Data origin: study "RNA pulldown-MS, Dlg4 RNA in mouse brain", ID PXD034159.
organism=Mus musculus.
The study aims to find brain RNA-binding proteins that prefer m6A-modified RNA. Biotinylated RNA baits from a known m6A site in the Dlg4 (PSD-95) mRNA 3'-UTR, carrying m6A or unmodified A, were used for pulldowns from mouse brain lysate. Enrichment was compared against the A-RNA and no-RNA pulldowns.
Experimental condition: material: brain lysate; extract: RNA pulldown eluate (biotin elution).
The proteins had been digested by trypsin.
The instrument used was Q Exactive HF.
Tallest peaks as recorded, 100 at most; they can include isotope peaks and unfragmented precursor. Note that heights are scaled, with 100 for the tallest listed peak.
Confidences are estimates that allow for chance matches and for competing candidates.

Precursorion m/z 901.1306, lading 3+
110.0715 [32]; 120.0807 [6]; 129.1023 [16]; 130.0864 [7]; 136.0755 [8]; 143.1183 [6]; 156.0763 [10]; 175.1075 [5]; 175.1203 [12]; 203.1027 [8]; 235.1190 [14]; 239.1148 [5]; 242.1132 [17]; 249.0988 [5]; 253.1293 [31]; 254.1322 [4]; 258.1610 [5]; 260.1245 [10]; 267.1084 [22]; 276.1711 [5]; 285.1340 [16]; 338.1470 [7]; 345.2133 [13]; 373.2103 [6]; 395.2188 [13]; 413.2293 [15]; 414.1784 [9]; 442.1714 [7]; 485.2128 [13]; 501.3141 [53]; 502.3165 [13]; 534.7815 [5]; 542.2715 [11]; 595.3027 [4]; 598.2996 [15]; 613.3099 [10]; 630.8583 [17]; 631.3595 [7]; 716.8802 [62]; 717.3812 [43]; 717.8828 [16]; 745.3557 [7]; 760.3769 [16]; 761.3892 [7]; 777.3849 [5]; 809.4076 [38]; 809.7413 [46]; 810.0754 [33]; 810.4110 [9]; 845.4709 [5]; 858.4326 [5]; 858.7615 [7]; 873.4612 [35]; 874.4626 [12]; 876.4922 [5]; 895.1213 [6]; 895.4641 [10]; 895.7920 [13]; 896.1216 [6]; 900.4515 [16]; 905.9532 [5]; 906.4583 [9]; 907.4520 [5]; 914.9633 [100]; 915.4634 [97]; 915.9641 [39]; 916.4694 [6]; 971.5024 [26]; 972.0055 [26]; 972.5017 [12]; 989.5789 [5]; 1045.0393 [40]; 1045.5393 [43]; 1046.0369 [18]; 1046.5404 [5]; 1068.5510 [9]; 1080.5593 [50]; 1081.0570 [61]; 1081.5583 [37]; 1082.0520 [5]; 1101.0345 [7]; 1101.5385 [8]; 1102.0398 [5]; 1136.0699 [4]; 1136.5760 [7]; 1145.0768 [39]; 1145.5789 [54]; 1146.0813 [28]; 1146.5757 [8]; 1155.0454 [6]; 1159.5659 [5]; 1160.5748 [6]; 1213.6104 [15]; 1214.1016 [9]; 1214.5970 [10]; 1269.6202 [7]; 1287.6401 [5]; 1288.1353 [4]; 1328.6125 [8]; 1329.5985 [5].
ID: KFHEAFIPSPDGDRDIFIDGVVAR
Certainty: 99%
Elemental formula: C123H185N33O36
Precursor mass error: +1.5 ppm
Backbone bonds with an ion: 13 of 23
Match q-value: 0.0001
Protein's organism: Mus musculus
Precursor neutral mass: 2700.370 Da
Order not shown by the fragments: P8-D11, G12-D13, R14-D15, F17-D19, G20-A23
Assigned peaks: imm H (110.0715); imm F (120.0807); y1 (175.1203); int(HE-28) (239.1148); int(HE-18) (249.0988); b2-18 (258.1610); int(HE) (267.1084); b2 (276.1711); int(FH) (285.1340); int(HEA) (338.1470); b3-18 (395.2188); b3 (413.2293); int(FHE) (414.1784); int(FHEA) (485.2128); y5 (501.3141); y5 13C (502.3165); b4 (542.2715); b5-18 (595.3027); b5 (613.3099); y11^2 (630.8583); y11^2 13C (631.3595); y13^2 (716.8802); y13^2 13C (717.3812); y13^2 13C2 (717.8828); b6 (760.3769); y22^3 (809.4076); y22^3 13C (809.7413); y22^3 13C2 (810.0754); y22^3 13C3 (810.4110); a7 (845.4709); y23^3 (858.4326); y23^3 13C (858.7615); b7 (873.4612); b7 13C (874.4626); y8 (876.4922); parent-18^3 (895.1213); y17-18^2 (905.9532); y17-17^2 (906.4583); y17^2 (914.9633); y17^2 13C (915.4634); y17^2 13C2 (915.9641); y17^2 13C3 (916.4694); y18^2 (971.5024); y18^2 13C (972.0055); y18^2 13C2 (972.5017); y9 (989.5789); y19^2 (1045.0393); y19^2 13C (1045.5393); y19^2 13C2 (1046.0369); y19^2 13C3 (1046.5404); y20^2 (1080.5593); y20^2 13C (1081.0570); y20^2 13C2 (1081.5583); y20^2 13C3 (1082.0520); b19^2 (1101.0345); b19^2 13C (1101.5385); b19^2 13C2 (1102.0398); y21-18^2 (1136.0699); y21-18^2 13C (1136.5760); y21^2 (1145.0768); y21^2 13C (1145.5789); y21^2 13C2 (1146.0813); y21^2 13C3 (1146.5757); y22^2 (1213.6104); y22^2 13C (1214.1016); y22^2 13C2 (1214.5970); b11 (1269.6202)